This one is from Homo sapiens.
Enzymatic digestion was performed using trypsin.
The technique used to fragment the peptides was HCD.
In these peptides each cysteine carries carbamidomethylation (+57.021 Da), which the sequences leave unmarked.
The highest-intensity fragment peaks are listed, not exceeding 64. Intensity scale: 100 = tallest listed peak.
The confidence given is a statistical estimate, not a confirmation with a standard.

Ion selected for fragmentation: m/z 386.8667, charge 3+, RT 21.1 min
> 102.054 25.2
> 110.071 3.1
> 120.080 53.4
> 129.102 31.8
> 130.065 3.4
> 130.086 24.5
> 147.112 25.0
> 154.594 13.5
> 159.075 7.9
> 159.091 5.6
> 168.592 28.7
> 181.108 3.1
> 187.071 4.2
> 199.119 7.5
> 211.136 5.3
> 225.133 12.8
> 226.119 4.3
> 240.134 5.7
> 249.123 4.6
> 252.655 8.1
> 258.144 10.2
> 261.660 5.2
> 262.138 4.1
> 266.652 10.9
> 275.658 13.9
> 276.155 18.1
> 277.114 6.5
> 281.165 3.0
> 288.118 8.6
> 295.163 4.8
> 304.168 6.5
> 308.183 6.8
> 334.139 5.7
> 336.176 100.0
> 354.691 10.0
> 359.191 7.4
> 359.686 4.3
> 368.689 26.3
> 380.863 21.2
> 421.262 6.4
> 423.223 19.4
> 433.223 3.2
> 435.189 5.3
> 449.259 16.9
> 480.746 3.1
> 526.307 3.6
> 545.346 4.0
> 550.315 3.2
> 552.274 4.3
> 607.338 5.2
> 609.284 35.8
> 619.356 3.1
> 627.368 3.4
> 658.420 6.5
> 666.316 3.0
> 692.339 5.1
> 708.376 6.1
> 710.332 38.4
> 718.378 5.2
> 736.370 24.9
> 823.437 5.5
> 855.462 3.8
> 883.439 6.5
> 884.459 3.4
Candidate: [+42.0106]-RHLTGEFEK
Confidence: 99%
Chemical formula: C51H79N15O16 | Calculated mass: 1157.5829 Da | Precursor error: -4.0 ppm | Explained intensity: 81% | From protein: GTP-binding nuclear protein Ran (RAN, P62826) | Observed mass: 1157.578 Da | Order taken from the database: none
Fragment ions: 147.112 is y1 +K, 276.155 is y2 +E, 423.223 is y3 +F, 609.284 is y5 +GE, 710.332 is y6 +T, 480.746 is y8(2+) +HL, 199.119 is b1 +[+42.0106]-R, 336.176 is b2 +H, 168.592 is b2(2+), 449.259 is b3 +L, 225.133 is b3(2+), 275.658 is b4(2+) +T, 304.168 is b5(2+) +G, 736.370 is b6 +E, 368.689 is b6(2+), 883.439 is b7 +F, 129.102 is y1-H2O, 130.086 is y1-NH3, 258.144 is y2-H2O, 266.652 is b4-H2O(2+), 295.163 is b5-H2O(2+), 359.686 is b6-H2O(2+), 433.223 is b7-H2O(2+), 308.183 is a2, 421.262 is a3, 708.376 is a6, 380.863 is precursor-H2O(3+), 159.075 is internal TG, 187.071 is internal GE, 288.118 is internal TGE, 334.139 is internal GEF, 435.189 is internal TGEF, 102.054 is immonium E, 110.071 is immonium H, 120.080 is immonium F